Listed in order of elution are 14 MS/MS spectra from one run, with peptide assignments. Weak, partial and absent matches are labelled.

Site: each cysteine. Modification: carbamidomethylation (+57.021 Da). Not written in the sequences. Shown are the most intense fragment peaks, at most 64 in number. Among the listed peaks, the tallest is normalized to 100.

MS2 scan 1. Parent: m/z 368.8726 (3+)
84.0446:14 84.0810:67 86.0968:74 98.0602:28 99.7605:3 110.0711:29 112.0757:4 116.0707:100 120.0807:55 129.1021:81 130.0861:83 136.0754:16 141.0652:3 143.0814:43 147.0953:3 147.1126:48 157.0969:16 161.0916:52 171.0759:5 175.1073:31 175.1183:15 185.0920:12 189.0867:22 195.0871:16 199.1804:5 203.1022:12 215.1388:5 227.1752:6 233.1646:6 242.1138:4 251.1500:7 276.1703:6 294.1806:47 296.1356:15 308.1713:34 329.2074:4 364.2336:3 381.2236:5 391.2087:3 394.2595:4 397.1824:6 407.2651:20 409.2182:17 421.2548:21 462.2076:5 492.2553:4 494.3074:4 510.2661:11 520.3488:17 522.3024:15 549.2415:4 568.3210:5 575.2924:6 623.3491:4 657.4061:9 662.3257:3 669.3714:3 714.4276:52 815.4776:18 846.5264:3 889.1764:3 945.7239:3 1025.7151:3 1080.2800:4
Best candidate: STTTGHLIFK
Conf.: confident, 99%
Interpreted peaks:
immonium K-17	84.08
immonium L/I	86.10
immonium H	110.07
immonium F	120.08
y1-18	129.10
y1-17	130.09
y1	147.11
a2	161.09
b2-18	171.08
int. TT-28	175.11
int. TT-18	185.09
b2	189.09
int. GH	195.09
int. LI-28	199.18
int. TT	203.10
int. LI	227.18
int. HL	251.15
y2-18	276.17
y2	294.18
int. TGH	296.14
int. GHL	308.17
y5^2	329.21
int. HLI	364.23
int. TTGH	397.18
y3	407.27
int. TGHL	409.22
int. GHLI	421.25
y4	520.35
y5	657.41
y6	714.43
y7	815.48

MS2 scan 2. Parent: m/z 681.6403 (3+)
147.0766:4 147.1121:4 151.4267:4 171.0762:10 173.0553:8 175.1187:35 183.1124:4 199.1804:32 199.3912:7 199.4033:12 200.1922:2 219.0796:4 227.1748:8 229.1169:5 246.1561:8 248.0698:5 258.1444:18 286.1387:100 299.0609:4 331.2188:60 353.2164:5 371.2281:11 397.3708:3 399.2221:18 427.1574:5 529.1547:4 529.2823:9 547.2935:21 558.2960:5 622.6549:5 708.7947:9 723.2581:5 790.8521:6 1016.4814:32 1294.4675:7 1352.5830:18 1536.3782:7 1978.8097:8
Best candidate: GDIIIDGGNSEYM(ox)DTDRR
Conf.: probable, 90%
Interpreted peaks:
b2	173.06
y1	175.12
int. II-28	199.18
int. II	227.17
int. DI	229.12
a3	258.14
b3	286.14
y2	331.22
a4	371.23
b4	399.22
y4-18	529.28
y4	547.29
y12^2	708.79
y12-64	1352.58

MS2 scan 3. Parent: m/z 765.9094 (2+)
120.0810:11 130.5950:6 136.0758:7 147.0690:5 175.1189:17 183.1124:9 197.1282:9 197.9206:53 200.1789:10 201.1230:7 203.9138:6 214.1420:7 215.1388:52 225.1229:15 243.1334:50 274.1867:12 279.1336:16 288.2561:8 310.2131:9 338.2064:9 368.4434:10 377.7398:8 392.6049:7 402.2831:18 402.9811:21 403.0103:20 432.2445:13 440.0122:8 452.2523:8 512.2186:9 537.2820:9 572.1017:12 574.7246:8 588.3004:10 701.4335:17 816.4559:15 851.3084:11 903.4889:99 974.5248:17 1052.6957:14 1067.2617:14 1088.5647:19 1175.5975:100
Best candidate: ELISNASDALDKVR
Conf.: confident, 99%
Interpreted peaks:
y1	175.12
int. IS-18	183.11
int. IS	201.12
a2	215.14
b2-18	225.12
b2	243.13
y2	274.19
b3-18	338.21
y3	402.28
y8^2	452.25
y11^2	588.30
y6	701.43
y7	816.46
y8	903.49
y9	974.52
y10	1088.56
y11	1175.60

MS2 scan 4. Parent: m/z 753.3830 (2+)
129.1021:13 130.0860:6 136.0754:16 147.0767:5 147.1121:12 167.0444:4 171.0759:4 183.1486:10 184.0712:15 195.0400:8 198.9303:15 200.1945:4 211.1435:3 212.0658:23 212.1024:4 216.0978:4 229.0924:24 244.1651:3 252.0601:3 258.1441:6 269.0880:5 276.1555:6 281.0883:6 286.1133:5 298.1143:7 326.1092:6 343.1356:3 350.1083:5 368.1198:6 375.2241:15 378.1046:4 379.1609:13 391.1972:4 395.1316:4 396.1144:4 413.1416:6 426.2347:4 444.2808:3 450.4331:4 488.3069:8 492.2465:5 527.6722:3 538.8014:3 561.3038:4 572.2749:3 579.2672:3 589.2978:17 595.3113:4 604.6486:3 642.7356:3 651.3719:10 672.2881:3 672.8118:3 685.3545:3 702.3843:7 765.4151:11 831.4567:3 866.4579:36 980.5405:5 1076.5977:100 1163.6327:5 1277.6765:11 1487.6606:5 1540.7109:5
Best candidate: NNGGSPITNYIVEK
Conf.: confident, 99%
Interpreted peaks:
y1-18	129.10
y1-17	130.09
immonium Y	136.08
y1	147.11
int. PI-28	183.15
int. PI	211.14
b2-17	212.07
int. TN	216.10
b2	229.09
y2-18	258.14
b3-17	269.09
y2	276.16
b3	286.11
b4-17	326.11
b4	343.14
y3	375.22
int. TNY	379.16
int. NYI	391.20
b5-17	413.14
int. PITN	426.23
y4	488.31
int. ITNY	492.25
y9^2	538.80
int. PITNY	589.30
y5	651.37
int. PITNYI	702.38
y6	765.42
y7	866.46
y9	1076.60
y10	1163.63
y12	1277.68

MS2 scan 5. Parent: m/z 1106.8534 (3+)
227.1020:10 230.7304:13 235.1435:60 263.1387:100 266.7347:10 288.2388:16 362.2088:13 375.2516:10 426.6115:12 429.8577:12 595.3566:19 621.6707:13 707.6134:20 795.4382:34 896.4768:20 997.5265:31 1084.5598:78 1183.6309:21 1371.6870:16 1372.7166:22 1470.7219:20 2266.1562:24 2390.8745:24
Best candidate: VYVSPESSSSSSSAASASEFSTVSTTAEPTHLK
Conf.: probable, 90%
Interpreted peaks:
int. PE	227.10
a2	235.14
b2	263.14
b3	362.21
y5	595.36
y7	795.44
y8	896.48
y9	997.53
y10	1084.56
y11	1183.63
y13	1371.69

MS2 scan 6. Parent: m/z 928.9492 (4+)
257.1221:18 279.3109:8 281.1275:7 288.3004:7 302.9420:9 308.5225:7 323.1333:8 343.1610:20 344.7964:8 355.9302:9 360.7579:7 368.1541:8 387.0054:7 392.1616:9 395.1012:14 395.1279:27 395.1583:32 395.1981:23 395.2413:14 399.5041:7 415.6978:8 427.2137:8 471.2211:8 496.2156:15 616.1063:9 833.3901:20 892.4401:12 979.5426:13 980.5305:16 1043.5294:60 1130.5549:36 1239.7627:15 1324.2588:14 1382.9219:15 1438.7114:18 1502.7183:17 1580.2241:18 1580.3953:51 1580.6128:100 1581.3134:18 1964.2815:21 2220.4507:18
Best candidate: LNDINDQLQQQQQQQSLTSPSSTSPLSSSIM(ox)HR
Conf.: possible, 60%
Interpreted peaks:
b3	343.16
int. INDQ	471.22
y7	833.39
y9	1043.53
y10	1130.55
b12	1438.71
y14	1502.72

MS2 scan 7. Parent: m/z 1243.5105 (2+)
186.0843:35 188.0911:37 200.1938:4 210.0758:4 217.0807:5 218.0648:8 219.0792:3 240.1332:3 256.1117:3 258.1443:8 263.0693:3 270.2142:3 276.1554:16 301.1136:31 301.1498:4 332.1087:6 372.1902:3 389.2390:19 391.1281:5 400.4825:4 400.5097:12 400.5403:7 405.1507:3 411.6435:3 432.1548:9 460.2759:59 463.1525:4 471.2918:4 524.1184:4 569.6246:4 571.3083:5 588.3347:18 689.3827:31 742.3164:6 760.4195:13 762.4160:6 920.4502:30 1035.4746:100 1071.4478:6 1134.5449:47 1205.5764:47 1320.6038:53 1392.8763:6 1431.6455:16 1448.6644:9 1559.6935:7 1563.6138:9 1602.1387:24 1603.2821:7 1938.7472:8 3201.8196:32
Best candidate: NADMSEDM(ox)QQDAVDCATQALEK
Conf.: probable, 95%
Interpreted peaks:
b2	186.08
int. SE	217.08
int. MS	219.08
y2-18	258.14
int. DM(ox)	263.07
y2	276.16
b3	301.11
int. ATQ	301.15
int. SED	332.11
int. ATQA	372.19
y3	389.24
int. DM(ox)Q	391.13
b4	432.15
y4	460.28
int. DMSE	463.15
y5-17	571.31
y5	588.33
y6	689.38
y7	760.42
y8	920.45
y9	1035.47
y10	1134.54
y11	1205.58
y12	1320.60
y13-17	1431.65
y13	1448.66
y14-17	1559.69

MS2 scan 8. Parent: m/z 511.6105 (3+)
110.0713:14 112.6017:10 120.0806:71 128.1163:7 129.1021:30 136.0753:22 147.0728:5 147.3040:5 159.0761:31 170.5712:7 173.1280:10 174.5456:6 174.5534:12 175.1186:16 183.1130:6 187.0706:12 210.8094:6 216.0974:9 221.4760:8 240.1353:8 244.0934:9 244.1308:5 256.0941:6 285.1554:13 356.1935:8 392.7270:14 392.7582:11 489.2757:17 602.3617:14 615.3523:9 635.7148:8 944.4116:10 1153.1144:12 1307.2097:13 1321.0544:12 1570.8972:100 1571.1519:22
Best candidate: AAAAAAAAAGSFLLSNR
Conf.: probable, 90%
Interpreted peaks:
immonium F	120.08
y1	175.12
int. AGS	216.10
b4	285.16
b5	356.19
y4	489.28
y5	602.36

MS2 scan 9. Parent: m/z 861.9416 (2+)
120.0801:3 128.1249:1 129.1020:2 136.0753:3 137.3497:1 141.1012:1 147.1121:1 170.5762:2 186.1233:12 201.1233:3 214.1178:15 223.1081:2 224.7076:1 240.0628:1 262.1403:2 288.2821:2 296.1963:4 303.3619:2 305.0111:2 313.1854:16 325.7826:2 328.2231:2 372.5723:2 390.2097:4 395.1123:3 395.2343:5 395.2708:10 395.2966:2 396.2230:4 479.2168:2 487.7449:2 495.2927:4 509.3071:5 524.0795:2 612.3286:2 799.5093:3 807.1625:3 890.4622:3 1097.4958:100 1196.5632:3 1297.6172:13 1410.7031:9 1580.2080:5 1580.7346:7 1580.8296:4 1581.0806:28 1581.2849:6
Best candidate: NVVITVPAYFNDSQR
Conf.: probable, 90%
Interpreted peaks:
immonium F	120.08
immonium Y	136.08
a2	186.12
int. TV	201.12
b2	214.12
b3	313.19
y3	390.21
b5-18	509.31
y9	1097.50
y10	1196.56
y11	1297.62
y12	1410.70

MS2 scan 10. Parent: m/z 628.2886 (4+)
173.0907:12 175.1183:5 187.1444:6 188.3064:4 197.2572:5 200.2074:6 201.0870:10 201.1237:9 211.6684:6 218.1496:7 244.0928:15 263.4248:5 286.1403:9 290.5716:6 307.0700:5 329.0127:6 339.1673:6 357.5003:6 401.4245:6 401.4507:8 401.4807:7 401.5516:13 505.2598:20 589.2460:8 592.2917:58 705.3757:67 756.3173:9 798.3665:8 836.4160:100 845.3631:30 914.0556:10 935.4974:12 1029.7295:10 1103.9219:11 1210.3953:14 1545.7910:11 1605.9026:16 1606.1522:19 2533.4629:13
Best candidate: AESSDVANAVLDGADCVMLSGETAK
Conf.: probable, 90%
Interpreted peaks:
a2	173.09
b2	201.09
y2-17	201.12
y2	218.15
int. DGA	244.09
int. DVA	286.14
y5	505.26
b6	589.25
y6	592.29
y7	705.38
b8-18	756.32
y8	836.42
b9	845.36

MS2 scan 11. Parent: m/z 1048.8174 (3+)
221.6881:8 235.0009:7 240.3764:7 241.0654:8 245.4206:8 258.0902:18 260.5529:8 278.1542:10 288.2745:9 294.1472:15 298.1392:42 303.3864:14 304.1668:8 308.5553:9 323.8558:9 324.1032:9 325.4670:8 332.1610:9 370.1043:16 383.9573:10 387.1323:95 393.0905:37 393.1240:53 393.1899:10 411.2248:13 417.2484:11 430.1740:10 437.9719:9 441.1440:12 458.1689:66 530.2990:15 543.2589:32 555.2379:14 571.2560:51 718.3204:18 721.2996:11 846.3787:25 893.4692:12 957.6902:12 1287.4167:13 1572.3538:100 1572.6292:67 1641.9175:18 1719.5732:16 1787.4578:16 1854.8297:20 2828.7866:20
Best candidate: CPEALFQPSFLGMESAGVHETTFNSIM(ox)K
Conf.: likely, 80%
Competing matches: CPEALFQPSFLGM(ox)ESAGVHETTFNSIMK (unlikely, 10%)
The fragments leave the site open.
Interpreted peaks under the best match:
b2	258.09
y2	294.15
int. PEA	298.14
int. PSF	332.16
b3	387.13
int. PEAL	411.22
a4	430.17
b4	458.17
a5	543.26
b5	571.26
b6	718.32
b7	846.38
y8-64	893.47
y17	1854.83

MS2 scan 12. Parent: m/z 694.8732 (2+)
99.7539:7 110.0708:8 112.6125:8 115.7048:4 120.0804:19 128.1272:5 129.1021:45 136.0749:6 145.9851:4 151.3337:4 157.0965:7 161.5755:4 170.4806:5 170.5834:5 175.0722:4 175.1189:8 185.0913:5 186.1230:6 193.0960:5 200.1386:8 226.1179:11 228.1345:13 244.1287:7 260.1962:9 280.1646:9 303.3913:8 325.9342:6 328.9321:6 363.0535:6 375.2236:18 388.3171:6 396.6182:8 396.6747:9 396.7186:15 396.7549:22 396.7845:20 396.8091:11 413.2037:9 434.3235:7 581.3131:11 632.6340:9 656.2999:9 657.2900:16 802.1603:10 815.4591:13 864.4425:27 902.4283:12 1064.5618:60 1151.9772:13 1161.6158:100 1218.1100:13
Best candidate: AGVPSLDNFLDKL
Conf.: probable, 90%
Interpreted peaks:
immonium F	120.08
int. GV-28	129.10
int. GV	157.10
int. PS	185.09
a3	200.14
b3	228.13
int. DK	244.13
y2	260.20
y3	375.22
int. PSLD	413.20
y10^2	581.31
y7	864.44
y9	1064.56
y10	1161.62

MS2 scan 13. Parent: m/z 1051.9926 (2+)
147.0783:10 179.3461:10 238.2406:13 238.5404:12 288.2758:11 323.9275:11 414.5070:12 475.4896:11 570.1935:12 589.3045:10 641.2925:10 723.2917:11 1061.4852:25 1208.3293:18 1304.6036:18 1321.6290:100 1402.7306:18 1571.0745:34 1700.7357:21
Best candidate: (pyro)-QNSPCLVFIDEIDSVGGNR
Conf.: possible, 60%
Interpreted peaks:
b5	570.19
y6	589.30
y10	1061.49
y12-17	1304.60
y12	1321.63

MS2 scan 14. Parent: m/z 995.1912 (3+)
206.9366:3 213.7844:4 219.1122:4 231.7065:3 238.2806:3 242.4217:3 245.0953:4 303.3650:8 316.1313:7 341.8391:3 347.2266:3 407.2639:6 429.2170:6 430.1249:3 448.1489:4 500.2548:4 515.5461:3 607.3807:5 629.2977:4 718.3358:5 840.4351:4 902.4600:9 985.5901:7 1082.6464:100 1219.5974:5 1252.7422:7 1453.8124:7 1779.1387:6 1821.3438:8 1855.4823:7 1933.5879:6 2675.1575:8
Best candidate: AFADALEAIPM(ox)ALAENSGLPPIVTVSELK
Conf.: probable, 90%
Interpreted peaks:
b2	219.11
int. PM(ox)	245.10
int. PM(ox)A	316.13
int. PPIV	407.26
int. AIPM(ox)	429.22
int. PM(ox)ALA	500.25
int. PPIVTV	607.38
int. PM(ox)ALAE	629.30
b7	718.34
b9	902.46
y9	985.59
y10	1082.65
y12	1252.74
y14	1453.81

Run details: Derived from Schistosoma mansoni. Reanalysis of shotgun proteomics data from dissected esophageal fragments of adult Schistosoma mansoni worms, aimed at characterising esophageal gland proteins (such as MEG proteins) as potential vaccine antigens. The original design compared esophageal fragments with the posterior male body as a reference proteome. Sample conditions: material: esophageal fragment of adult worm; time: adult, 45 days after mouse infection. The protein sample was treated with trypsin for digestion. Spectrometer: Q Exactive HF.